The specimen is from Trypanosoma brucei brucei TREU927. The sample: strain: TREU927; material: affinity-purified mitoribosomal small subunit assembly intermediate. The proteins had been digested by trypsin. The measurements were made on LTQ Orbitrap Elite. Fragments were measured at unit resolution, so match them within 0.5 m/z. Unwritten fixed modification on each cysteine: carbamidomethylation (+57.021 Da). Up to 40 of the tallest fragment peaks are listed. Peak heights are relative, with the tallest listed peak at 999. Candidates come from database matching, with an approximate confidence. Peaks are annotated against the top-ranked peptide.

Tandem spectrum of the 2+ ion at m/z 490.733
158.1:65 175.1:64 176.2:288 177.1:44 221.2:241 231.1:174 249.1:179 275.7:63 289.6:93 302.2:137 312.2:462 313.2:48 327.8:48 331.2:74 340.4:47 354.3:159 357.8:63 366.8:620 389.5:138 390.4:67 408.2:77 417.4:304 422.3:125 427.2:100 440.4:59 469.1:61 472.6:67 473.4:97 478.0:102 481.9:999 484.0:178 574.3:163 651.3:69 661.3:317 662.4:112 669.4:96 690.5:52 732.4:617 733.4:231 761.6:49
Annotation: 158.1 -> y1-NH3+ | 175.1 -> y1+ | 221.2 -> a2+ | 231.1 -> b2-H2O+ | 249.1 -> b2+ | 302.2 -> b3-H2O+ | 312.2 -> y2+ | 331.2 -> y5++ | 357.8 -> y6-H2O++ | 366.8 -> y6++ | 408.2 -> y7-H2O++ | 417.4 -> y7++ | 427.2 -> y3+ | 481.9 -> precursor-H2O++ | 574.3 -> y4+ | 651.3 -> b6-H2O+ | 661.3 -> y5+ | 662.4 -> y5+ 13C | 669.4 -> b6+ | 732.4 -> y6+ | 733.4 -> y6+ 13C
ID: FTASFDHR [confident]
Modifications: none
Chemical formula: C44H61N13O13
Matched intensity: 74%
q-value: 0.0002
Taxon: Trypanosoma brucei
Order not shown by the fragments: none